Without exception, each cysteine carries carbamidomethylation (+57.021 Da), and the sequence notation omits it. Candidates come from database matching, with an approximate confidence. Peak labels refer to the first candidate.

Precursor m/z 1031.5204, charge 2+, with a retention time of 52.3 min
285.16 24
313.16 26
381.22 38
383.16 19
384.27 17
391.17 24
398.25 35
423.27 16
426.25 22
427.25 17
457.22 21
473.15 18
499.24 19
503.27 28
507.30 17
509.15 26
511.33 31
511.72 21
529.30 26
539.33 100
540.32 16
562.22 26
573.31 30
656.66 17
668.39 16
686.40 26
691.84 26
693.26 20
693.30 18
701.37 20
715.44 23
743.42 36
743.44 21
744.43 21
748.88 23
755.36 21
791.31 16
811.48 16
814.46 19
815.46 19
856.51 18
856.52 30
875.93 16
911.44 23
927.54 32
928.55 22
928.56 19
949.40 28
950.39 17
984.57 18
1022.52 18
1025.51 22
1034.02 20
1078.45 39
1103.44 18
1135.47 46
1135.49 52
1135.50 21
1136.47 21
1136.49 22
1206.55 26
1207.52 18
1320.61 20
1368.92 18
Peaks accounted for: 539.33 = b6+, 1135.49 = y11+, 1078.45 = y10+, 743.42 = b8+, 398.25 = a5+, 927.54 = b10+, 511.33 = a6+, 856.52 = b9+, 949.40 = y9+, 1206.55 = y12+, 562.22 = y5+, 686.40 = b7+, 313.16 = b4+, 285.16 = a4+, 715.44 = a8+, 426.25 = b5+, 928.55 = b10+ 13C, 1207.52 = y12+ 13C, 984.57 = b11+, 1022.52 = precursor-H2O++, 950.39 = y9+ 13C, 540.32 = b6+ 13C, 668.39 = b7-H2O+
Matches:
- AGIALLFGLAGETNATGDDQK, 99%
Modified residues: none
Chemical formula: C89H144N24O32
Calculated monoisotopic mass: 2061.0378 Da
Matched intensity: 44%
Cleavages seen: 10 of 20
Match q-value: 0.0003
Measured neutral mass: 2061.026 Da
Residues the ladder does not order: A1-A4, T13-T16, G17-K21

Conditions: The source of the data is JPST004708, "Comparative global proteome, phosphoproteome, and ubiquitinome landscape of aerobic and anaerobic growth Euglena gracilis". Sample organism: Euglena gracilis. Conditions of this sample: strain: NIES-48; material: cells; treatment: anaerobic (sealed, dark, no shaking, 2 days); medium: nitrogen-free modified Cramer-Myers medium pH 3.5; extract: K-epsilon-GG ubiquitin remnant peptide enrichment; method: timsTOF HT, 60 min gradient, DDA. Proteins were digested with trypsin. Expect fragment mass errors of up to 0.5 m/z.